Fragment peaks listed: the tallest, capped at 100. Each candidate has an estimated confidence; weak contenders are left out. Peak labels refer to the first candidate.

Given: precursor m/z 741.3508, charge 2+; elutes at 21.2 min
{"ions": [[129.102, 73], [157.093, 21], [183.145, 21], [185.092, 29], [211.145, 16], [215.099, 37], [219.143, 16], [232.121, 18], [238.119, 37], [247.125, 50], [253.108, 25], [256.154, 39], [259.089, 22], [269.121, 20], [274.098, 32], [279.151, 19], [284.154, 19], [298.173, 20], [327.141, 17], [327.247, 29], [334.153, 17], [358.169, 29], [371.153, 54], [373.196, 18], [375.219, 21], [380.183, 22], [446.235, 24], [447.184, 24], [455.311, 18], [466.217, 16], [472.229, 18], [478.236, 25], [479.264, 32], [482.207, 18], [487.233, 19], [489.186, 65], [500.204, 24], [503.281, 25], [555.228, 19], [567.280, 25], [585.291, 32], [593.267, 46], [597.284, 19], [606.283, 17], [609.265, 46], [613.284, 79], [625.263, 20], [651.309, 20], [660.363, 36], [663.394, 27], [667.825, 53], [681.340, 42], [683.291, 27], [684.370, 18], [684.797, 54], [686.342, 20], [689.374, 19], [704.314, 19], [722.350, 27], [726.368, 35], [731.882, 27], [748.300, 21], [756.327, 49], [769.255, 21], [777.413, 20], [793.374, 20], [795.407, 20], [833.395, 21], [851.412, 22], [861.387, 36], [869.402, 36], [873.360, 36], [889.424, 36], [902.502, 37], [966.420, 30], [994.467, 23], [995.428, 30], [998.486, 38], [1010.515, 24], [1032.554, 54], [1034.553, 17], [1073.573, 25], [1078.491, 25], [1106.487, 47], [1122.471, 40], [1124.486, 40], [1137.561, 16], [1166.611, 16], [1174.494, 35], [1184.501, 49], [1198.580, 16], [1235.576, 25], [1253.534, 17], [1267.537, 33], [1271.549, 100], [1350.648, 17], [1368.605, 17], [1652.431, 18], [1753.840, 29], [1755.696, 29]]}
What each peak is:
247.125	y2
375.219	y3
478.236	y4
593.267	y5
756.327	y6
869.402	y7
998.486	y8
1184.501	y10
1271.549	y11
1368.605	y12
684.797	y12²⁺
211.145	b2
298.173	b3
613.284	b6
726.368	b7
889.424	b8
1235.576	b11
667.825	b12²⁺
851.412	y7-H2O
1253.534	y11-H2O
466.217	b5-H2O
609.265	b11-H2O²⁺
183.145	a2
585.291	a6
371.153	PSAD internal
500.204	PSADE internal
Peptide call: LPSADEIYDCKVE
Confidence in the match: 99%
Mass error: +7.7 ppm; Source protein: HLA class II histocompatibility antigen, DQ alpha 2 chain (HLA-DQA2, P01906); Location: 180-192; Stretches of unproven order: A4-D5

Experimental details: The material is from Homo sapiens. Recorded for this sample: run type: fraction series; strain: IHW09013; material: HLA-homozygous B lymphoblastoid cells; medium: RPMI with 15% fetal bovine serum and sodium pyruvate; extract: HLA-DQ-bound peptides (SPVL3 antibody affinity eluate); fraction: RP-HPLC fraction 21. Note that the peptides were measured with no protease digestion. Instrument | TripleTOF 5600.